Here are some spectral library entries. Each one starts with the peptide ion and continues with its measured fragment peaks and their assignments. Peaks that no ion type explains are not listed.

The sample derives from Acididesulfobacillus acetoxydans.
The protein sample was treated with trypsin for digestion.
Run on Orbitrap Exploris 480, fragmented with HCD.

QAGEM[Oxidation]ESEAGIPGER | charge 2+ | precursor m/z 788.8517
{"mz": 155.083, "i": 0.029} (internal PG)
{"mz": 172.109, "i": 0.050} (a2)
{"mz": 175.120, "i": 0.064} (y1)
{"mz": 187.072, "i": 0.039} (internal GE)
{"mz": 200.104, "i": 0.047} (b2)
{"mz": 277.087, "i": 0.072} (internal EM[Oxidation])
{"mz": 334.109, "i": 0.079} (internal GEM[Oxidation])
{"mz": 361.186, "i": 0.047} (y3)
{"mz": 368.158, "i": 0.029} (b4-H2O)
{"mz": 369.144, "i": 0.074} (b4-NH3)
{"mz": 441.211, "i": 0.057} (y4-NH3)
{"mz": 458.238, "i": 1.000} (y4)
{"mz": 516.176, "i": 0.125} (b5-NH3)
{"mz": 628.346, "i": 0.187} (y6)
{"mz": 645.221, "i": 0.119} (b6-NH3)
{"mz": 699.381, "i": 0.217} (y7)
{"mz": 779.848, "i": 0.522} (p-H2O++)
{"mz": 828.425, "i": 0.123} (y8)
{"mz": 915.461, "i": 0.189} (y9)
{"mz": 932.328, "i": 0.034} (b9-NH3)
{"mz": 1044.500, "i": 0.158} (y10)
{"mz": 1101.456, "i": 0.044} (b11-H2O)
{"mz": 1127.544, "i": 0.050} (y11-CH4SO)
{"mz": 1191.539, "i": 0.059} (y11)
{"mz": 1313.609, "i": 0.073} (y13-CH4SO)
{"mz": 1377.601, "i": 0.102} (y13)
Probability: 99%

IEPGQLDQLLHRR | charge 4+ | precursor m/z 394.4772
{"mz": 101.072, "i": 0.118} (imm. Q)
{"mz": 102.056, "i": 0.120} (imm. E)
{"mz": 110.072, "i": 0.203} (imm. H)
{"mz": 155.083, "i": 0.100} (internal PG)
{"mz": 175.120, "i": 0.283} (y1)
{"mz": 215.140, "i": 0.327} (a2)
{"mz": 243.137, "i": 0.244} (b2)
{"mz": 244.094, "i": 0.090} (internal DQ)
{"mz": 283.141, "i": 0.347} (internal PGQ)
{"mz": 291.187, "i": 0.096} (y4++)
{"mz": 347.729, "i": 0.197} (y5++)
{"mz": 397.209, "i": 0.065} (b4)
{"mz": 403.246, "i": 0.161} (y6-NH3++)
{"mz": 411.759, "i": 0.755} (y6++)
{"mz": 444.924, "i": 0.228} (y11+++)
{"mz": 451.255, "i": 0.089} (y3-NH3)
{"mz": 460.761, "i": 0.062} (y7-NH3++)
{"mz": 469.272, "i": 1.000} (y7++)
{"mz": 508.244, "i": 0.051} (b5-NH3)
{"mz": 525.268, "i": 0.137} (b5)
{"mz": 525.815, "i": 0.470} (y8++)
{"mz": 564.340, "i": 0.065} (y4-NH3)
{"mz": 581.332, "i": 0.158} (y9-NH3++)
{"mz": 609.841, "i": 0.304} (y10-NH3++)
{"mz": 618.354, "i": 0.623} (y10++)
Probability: 99%

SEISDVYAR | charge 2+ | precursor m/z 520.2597
{"mz": 102.056, "i": 0.043} (imm. E)
{"mz": 136.076, "i": 0.059} (imm. Y)
{"mz": 173.130, "i": 0.034} (internal IS-CO)
{"mz": 175.120, "i": 0.146} (y1)
{"mz": 189.088, "i": 0.454} (a2)
{"mz": 201.125, "i": 0.050} (internal IS)
{"mz": 217.083, "i": 0.582} (b2)
{"mz": 246.159, "i": 0.025} (y2)
{"mz": 284.128, "i": 0.028} (internal SDV-H2O)
{"mz": 302.137, "i": 0.026} (internal SDV)
{"mz": 316.154, "i": 0.022} (internal ISD)
{"mz": 330.167, "i": 0.021} (b3)
{"mz": 392.195, "i": 0.039} (y3-NH3)
{"mz": 409.224, "i": 0.119} (y3)
{"mz": 508.291, "i": 0.286} (y4)
{"mz": 623.318, "i": 0.266} (y5)
{"mz": 710.350, "i": 1.000} (y6)
{"mz": 805.425, "i": 0.021} (y7-H2O)
{"mz": 823.436, "i": 0.632} (y7)
Probability: 99%

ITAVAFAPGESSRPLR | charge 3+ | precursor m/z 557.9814
{"mz": 120.082, "i": 0.043} (imm. F)
{"mz": 143.119, "i": 0.055} (internal AV-CO)
{"mz": 145.098, "i": 0.030} (internal TA-CO)
{"mz": 171.114, "i": 0.061} (internal AV)
{"mz": 173.093, "i": 0.059} (internal TA)
{"mz": 175.119, "i": 0.083} (y1)
{"mz": 187.145, "i": 0.157} (a2)
{"mz": 191.119, "i": 0.034} (internal AF-CO)
{"mz": 197.130, "i": 0.240} (b2-H2O)
{"mz": 215.140, "i": 0.132} (b2)
{"mz": 219.114, "i": 0.055} (internal AF)
{"mz": 242.152, "i": 0.045} (internal AVA)
{"mz": 268.167, "i": 0.251} (b3-H2O)
{"mz": 272.163, "i": 0.040} (internal TAV)
{"mz": 286.178, "i": 0.055} (b3)
{"mz": 290.152, "i": 0.032} (internal AFA)
{"mz": 318.184, "i": 0.026} (internal VAF)
{"mz": 343.200, "i": 0.034} (internal TAVA)
{"mz": 358.216, "i": 0.033} (y6++)
{"mz": 385.257, "i": 0.057} (y3)
{"mz": 389.223, "i": 0.017} (internal AVAF)
{"mz": 491.263, "i": 0.078} (y9-NH3++)
{"mz": 499.775, "i": 0.366} (y9++)
{"mz": 526.780, "i": 0.019} (y10-NH3++)
{"mz": 535.294, "i": 0.269} (y10++)
{"mz": 600.310, "i": 0.021} (y11-NH3++)
{"mz": 608.829, "i": 0.558} (y11++)
{"mz": 644.347, "i": 1.000} (b13++)
{"mz": 693.882, "i": 0.322} (y13++)
{"mz": 698.404, "i": 0.024} (y6-NH3)
{"mz": 729.401, "i": 0.714} (y14++)
{"mz": 770.924, "i": 0.022} (y15-H2O++)
{"mz": 779.926, "i": 0.273} (y15++)
{"mz": 981.516, "i": 0.088} (y9-NH3)
{"mz": 998.538, "i": 0.094} (y9)
{"mz": 1052.558, "i": 0.020} (y10-NH3)
Probability: 99%